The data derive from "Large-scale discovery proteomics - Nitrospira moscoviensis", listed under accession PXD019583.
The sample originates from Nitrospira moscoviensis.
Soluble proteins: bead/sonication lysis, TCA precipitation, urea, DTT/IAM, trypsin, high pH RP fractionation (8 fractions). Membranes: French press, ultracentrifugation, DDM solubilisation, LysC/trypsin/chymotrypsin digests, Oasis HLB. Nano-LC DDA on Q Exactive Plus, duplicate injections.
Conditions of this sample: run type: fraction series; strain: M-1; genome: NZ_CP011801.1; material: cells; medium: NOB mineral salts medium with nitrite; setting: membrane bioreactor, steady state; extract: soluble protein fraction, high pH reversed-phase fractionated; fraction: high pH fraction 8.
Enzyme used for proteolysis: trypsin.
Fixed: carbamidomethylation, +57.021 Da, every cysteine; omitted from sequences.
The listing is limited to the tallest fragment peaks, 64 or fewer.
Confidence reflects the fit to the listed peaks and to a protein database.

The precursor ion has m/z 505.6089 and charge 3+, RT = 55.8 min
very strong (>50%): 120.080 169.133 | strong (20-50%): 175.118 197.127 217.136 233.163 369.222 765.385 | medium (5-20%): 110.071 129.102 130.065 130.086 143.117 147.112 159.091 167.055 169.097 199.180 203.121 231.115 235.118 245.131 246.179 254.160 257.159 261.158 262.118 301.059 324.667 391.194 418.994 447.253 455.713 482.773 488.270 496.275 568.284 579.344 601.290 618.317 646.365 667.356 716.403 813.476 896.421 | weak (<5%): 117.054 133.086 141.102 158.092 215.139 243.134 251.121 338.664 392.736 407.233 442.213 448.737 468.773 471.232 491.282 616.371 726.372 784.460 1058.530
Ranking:
1) FLPVMNPHYAVVK (confidence 0.95)
Modified residues: none; Monoisotopic mass: 1513.8115 Da; Share of listed intensity explained: 29%; Protein: Rhamnogalacturonan lyase domain-containing protein (NITMOv2_3655, A0A0K2GHF5); Location: 204-216; Taxon: Nitrospira moscoviensis; Precursor neutral mass: 1513.805 Da; Residues the ladder does not order: F1-L2, P3-V4, M5-N6, Y9-V11
Marked peaks: 110.071 -> imm H; 120.080 -> imm F; 129.102 -> y1-H2O; 130.086 -> y1-NH3; 147.112 -> y1; 233.163 -> a2; 246.179 -> y2; 261.158 -> b2; 407.233 -> y7++; 471.232 -> int HYAV; 568.284 -> int PHYAV; 579.344 -> y5; 667.356 -> int PHYAVV; 716.403 -> y6; 1058.530 -> y9